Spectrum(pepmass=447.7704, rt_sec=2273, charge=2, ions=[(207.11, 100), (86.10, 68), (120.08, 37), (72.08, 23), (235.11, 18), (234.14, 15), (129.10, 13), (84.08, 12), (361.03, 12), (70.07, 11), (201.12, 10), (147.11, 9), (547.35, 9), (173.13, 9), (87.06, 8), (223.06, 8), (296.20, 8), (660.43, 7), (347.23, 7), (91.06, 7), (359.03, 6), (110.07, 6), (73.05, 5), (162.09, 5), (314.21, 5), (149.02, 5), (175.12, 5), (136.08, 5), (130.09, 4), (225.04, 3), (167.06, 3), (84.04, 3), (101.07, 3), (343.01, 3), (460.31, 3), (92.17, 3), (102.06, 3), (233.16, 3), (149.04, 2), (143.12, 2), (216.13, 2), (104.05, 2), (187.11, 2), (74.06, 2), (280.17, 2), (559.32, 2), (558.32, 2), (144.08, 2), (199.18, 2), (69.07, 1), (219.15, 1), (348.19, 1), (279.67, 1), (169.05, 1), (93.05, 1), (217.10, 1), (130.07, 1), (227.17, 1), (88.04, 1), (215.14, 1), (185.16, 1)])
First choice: SFLSIISK
Match probability: 99%
Also possible: -
PTMs: none; Elemental formula: C42H71N9O12; Calculated mass: 893.5222 Da; Precursor mass error: +4.5 ppm; Matched intensity: 68%; Backbone bonds with an ion: 6 of 7; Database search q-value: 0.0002; Observed mass: 893.526 Da; Residues the ladder does not order: S1-F2
Interpreted peaks: y1 at 147.11 | y2 at 234.14 | y3 at 347.23 | y4 at 460.31 | y5 at 547.35 | y6 at 660.43 | b2 at 235.11 | b3 at 348.19 | y1-18 at 129.10 | y1-17 at 130.09 | y2-18 at 216.13 | b2-18 at 217.10 | a2 at 207.11 | internal LS-28 at 173.13 | internal II-28 at 199.18 | internal LS at 201.12 | internal II at 227.17 | internal LSI-18 at 296.20 | internal LSI at 314.21 | imm K-17 at 84.08 | imm L/I at 86.10 | imm F at 120.08

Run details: The sample material stems from Aliivibrio salmonicida LFI1238. The sample: strain: LFI1238; medium: minimal medium with 1% beta-chitin as sole carbon source; time: mid-exponential phase. Enzyme: trypsin. Instrument: Q Exactive (fragmentation by HCD).